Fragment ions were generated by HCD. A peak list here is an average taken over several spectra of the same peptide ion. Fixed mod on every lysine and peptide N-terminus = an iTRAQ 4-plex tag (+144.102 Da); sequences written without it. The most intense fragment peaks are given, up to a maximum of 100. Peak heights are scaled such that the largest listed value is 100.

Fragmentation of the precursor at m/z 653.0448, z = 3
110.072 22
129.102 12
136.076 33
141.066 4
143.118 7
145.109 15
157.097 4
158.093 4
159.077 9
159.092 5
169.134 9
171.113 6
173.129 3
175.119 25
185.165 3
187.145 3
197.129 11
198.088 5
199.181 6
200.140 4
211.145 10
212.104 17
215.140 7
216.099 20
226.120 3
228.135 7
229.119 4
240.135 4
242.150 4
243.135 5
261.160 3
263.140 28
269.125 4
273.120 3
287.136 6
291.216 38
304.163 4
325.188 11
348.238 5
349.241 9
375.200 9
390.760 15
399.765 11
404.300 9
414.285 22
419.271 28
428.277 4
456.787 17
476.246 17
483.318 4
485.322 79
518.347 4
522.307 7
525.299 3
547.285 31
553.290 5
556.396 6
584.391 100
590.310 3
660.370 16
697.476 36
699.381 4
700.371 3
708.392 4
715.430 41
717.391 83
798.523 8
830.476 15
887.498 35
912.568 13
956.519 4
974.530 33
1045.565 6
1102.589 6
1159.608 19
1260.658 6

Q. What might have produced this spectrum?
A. GLVAVITGGASGLGLATAER
Confidence in the match: 99%

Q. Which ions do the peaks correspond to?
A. 175.119 (y1), 304.163 (y2), 375.200 (y3), 476.246 (y4), 547.285 (y5), 660.370 (y6), 717.391 (y7), 830.476 (y8), 887.498 (y9), 974.530 (y10), 1045.565 (y11), 1102.589 (y12), 1159.608 (y13), 1260.658 (y14), 414.285 (b3), 485.322 (b4), 584.391 (b5), 697.476 (b6), 798.523 (b7), 912.568 (b9), 158.093 (y1-NH3), 287.136 (y2-NH3), 699.381 (y7-H2O), 700.371 (y7-NH3), 956.519 (y10-H2O), 556.396 (a5), 141.066 (TG-H2O internal), 143.118 (VA-CO internal), 159.077 (TG internal), 171.113 (VA internal), 187.145 (IT-CO internal), 197.129 (IT-H2O internal), 198.088 (TGG-H2O internal), 215.140 (IT internal), 216.099 (TGG internal), 228.135 (GLG internal), 242.150 (GLA internal), 273.120 (GGAS internal), 145.109 (intact tag)

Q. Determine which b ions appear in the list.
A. b3, b4, b5, b6, b7 and b9.